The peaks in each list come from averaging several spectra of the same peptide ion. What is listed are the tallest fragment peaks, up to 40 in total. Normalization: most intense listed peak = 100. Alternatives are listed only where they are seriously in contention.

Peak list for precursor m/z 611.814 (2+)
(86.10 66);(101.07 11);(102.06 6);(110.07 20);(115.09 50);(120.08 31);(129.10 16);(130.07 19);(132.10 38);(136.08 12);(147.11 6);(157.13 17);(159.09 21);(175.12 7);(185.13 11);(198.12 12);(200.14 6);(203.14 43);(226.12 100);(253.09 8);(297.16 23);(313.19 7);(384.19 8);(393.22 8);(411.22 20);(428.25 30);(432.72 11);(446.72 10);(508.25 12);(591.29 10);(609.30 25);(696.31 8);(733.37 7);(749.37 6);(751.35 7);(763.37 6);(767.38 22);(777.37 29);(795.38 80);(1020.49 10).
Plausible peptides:
- GVVHDTWPQAL, probability 99%
Modifications: none | Chemical formula: C56H83N15O16 | Theoretical neutral mass: 1221.6142 Da | Share of listed intensity explained: 76% | Cleavages seen: 7 of 10 | Order taken from the database: G1-H4
Annotated peaks: 86.10 = imm(L/I), 101.07 = imm(Q), 110.07 = imm(H), 129.10 = a2, 132.10 = y1, 159.09 = imm(W), 185.13 = y2-H2O, 198.12 = internal-PQ-CO, 203.14 = y2, 226.12 = internal-PQ, 253.09 = internal-HD, 297.16 = internal-PQA, 313.19 = y3-H2O, 393.22 = b4, 411.22 = y4-NH3, 428.25 = y4, 446.72 = b8(2+), 508.25 = b5, 591.29 = b6-H2O, 609.30 = b6, 767.38 = a7, 777.37 = b7-H2O, 795.38 = b7, 1020.49 = b9

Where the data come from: Biological source: Escherichia coli. The fragmentation method was HCD.